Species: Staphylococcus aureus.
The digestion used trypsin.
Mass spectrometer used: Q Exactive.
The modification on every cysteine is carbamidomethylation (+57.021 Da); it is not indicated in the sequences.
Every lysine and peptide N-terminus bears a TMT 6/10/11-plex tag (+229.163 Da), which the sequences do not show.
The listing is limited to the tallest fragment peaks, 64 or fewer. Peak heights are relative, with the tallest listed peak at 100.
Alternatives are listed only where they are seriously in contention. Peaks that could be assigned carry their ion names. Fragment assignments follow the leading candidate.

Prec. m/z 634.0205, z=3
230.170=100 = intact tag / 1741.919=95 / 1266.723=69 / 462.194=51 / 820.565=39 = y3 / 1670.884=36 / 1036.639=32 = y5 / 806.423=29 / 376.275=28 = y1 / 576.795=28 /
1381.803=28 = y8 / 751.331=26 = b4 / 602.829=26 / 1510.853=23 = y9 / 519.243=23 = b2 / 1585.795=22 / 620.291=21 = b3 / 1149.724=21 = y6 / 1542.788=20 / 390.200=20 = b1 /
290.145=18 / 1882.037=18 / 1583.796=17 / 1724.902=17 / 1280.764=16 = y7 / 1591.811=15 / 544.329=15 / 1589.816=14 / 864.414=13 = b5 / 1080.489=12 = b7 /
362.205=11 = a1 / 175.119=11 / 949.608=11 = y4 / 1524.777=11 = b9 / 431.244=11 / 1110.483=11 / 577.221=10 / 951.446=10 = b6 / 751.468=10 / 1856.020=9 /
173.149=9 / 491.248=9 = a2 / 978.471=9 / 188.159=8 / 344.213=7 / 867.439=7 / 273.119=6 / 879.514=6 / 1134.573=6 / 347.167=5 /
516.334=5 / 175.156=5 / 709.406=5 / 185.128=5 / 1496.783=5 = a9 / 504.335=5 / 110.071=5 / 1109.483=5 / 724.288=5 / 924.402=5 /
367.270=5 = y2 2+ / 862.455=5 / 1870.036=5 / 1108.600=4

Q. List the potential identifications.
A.
- CETMLSESKK (0.99)